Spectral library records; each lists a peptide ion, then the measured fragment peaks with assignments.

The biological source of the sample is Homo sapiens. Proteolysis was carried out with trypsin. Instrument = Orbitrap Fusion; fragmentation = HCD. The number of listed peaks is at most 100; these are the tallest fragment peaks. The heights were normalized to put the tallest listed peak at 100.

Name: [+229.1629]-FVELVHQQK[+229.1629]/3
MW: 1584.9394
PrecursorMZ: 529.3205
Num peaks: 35
120.081 4 imm. F
155.094 6
166.061 6
208.471 3
220.109 7
226.269 19
229.116 4 VE internal
230.170 32 intact tag
237.134 4 VH internal
249.098 5
266.125 12 HQ internal
307.694 7
349.245 3 a1
367.711 14
376.276 40 y1
377.238 11 b1
385.230 17 y4 2+
448.314 4 a2
476.305 21 b2
486.313 4
487.309 15 y2-NH3
504.333 46 y2
523.648 5 precursor-NH3 3+
577.355 10 a3
605.350 100 b3
614.379 4 y3-H2O
615.368 25 y3-NH3
631.401 4
632.392 49 y3
690.435 9 a4
718.434 83 b4
769.453 17 y4
789.507 9 a5
817.502 50 b5
1006.690 4
ID confidence: near certain